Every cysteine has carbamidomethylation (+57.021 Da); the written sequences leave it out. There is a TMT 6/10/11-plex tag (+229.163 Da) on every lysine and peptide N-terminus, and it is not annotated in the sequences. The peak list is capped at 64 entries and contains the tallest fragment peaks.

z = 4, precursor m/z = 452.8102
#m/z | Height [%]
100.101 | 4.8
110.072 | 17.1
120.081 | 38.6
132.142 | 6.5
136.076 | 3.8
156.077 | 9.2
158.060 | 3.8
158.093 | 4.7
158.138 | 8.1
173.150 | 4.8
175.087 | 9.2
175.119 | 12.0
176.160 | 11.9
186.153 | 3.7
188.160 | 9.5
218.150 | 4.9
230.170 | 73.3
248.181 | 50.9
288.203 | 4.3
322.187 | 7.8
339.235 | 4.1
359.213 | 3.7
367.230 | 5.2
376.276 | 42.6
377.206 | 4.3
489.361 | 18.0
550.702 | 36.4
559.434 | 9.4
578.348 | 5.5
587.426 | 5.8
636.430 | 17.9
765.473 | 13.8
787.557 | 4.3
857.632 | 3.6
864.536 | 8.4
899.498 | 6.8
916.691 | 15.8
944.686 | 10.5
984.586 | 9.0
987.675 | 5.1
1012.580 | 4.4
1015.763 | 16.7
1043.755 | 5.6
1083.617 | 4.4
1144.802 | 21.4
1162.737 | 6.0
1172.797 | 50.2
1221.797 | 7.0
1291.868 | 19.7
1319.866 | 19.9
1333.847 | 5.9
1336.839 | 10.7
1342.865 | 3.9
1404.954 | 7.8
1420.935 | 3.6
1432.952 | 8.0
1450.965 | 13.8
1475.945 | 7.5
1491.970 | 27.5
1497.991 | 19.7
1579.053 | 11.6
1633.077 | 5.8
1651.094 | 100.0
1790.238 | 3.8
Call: KKVEFLK
Confidence: almost certain
Chemical formula: C75[13C]16H154N14[15N]4O18; Error: +0.6 ppm; Intensity explained: 45%; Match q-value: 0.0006; From protein: FACT complex subunit SPT16 (SUPT16H, Q9Y5B9); Order not fixed by the main ion series: none
Ions assigned:
* 120.081 = imm(F)
* 230.170 = whole tag
* 376.276 = y1
* 489.361 = y2
* 559.434 = a1
* 587.426 = b1
* 636.430 = y3
* 765.473 = y4
* 864.536 = y5
* 916.691 = a2
* 944.686 = b2
* 1015.763 = a3
* 1043.755 = b3
* 1144.802 = a4
* 1172.797 = b4
* 1221.797 = y6
* 1291.868 = a5
* 1319.866 = b5
* 1404.954 = a6
* 1432.952 = b6

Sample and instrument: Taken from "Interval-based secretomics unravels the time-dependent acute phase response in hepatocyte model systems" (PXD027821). The specimen is from Homo sapiens. Recorded for this sample: material: secretome (cell culture supernatant). Proteins were proteolysed with trypsin. Instrument for these spectra: Q Exactive.